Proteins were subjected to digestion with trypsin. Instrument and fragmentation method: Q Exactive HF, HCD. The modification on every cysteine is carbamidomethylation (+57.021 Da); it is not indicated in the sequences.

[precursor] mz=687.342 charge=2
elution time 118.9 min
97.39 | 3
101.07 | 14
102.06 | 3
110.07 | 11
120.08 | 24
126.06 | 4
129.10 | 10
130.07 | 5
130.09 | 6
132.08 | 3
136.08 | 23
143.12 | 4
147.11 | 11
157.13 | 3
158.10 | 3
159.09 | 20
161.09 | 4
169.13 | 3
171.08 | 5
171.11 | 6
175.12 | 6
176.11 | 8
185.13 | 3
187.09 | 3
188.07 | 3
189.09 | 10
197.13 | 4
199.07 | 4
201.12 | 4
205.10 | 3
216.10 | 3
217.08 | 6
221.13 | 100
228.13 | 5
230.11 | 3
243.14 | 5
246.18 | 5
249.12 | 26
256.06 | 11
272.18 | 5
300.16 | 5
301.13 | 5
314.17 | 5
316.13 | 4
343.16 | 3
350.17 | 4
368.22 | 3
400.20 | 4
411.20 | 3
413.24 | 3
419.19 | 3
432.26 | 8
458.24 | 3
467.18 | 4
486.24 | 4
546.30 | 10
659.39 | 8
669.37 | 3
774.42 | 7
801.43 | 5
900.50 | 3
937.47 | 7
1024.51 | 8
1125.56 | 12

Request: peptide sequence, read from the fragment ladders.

In neutral form, the 2+ precursor at m/z 687.342 has a mass of 1372.669 Da.

Here is the y series, read from the C-terminus and starting from water plus a proton (19.018):
y1 147.11: +128.09 = K
y2 246.18: +99.07 = V
y3 432.26: +186.08 = W
y4 546.30: +114.04 = N
y5 659.39: +113.09 = L/I
y6 774.42: +115.03 = D
y7 937.47: +163.05 = Y
y8 1024.51: +87.04 = S
y9 1125.56: +101.05 = T
From the last y ion to the intact peptide (MH+): 248.12 = maybe F + T; order not shown

b series, N-terminal end first, starting from the mass of a proton (1.007):
b2 249.12: +248.11 = maybe F + T; order not shown
b3 350.17: +101.05 = T

Result: [gap 248.11]TSYDLNWVK, incomplete where a mass is shown. Mass does not tell L from I, so L stands for either.

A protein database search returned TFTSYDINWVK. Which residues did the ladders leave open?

The gap of 248.11 is TF, calculated 248.116.
Calculated mass 1372.666 Da; observed 1372.669 Da.

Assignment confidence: 0.99
Marked peaks:
m/z 147.11: y1 +K
m/z 246.18: y2 +V
m/z 432.26: y3 +W
m/z 546.30: y4 +N
m/z 659.39: y5 +I
m/z 774.42: y6 +D
m/z 937.47: y7 +Y
m/z 1024.51: y8 +S
m/z 1125.56: y9 +T
m/z 249.12: b2 +TF
m/z 350.17: b3 +T
m/z 129.10: y1-H2O
m/z 130.09: y1-NH3
m/z 419.19: b4-H2O
m/z 221.13: a2
m/z 161.09: int(TS-CO)
m/z 171.08: int(TS-H2O)
m/z 189.09: int(TS)
m/z 228.13: int(IN)
m/z 301.13: int(NW)
m/z 343.16: int(DIN)
m/z 400.20: int(NWV)
m/z 467.18: int(TSYD)
m/z 120.08: Imm-F
m/z 136.08: Imm-Y
m/z 159.09: Imm-W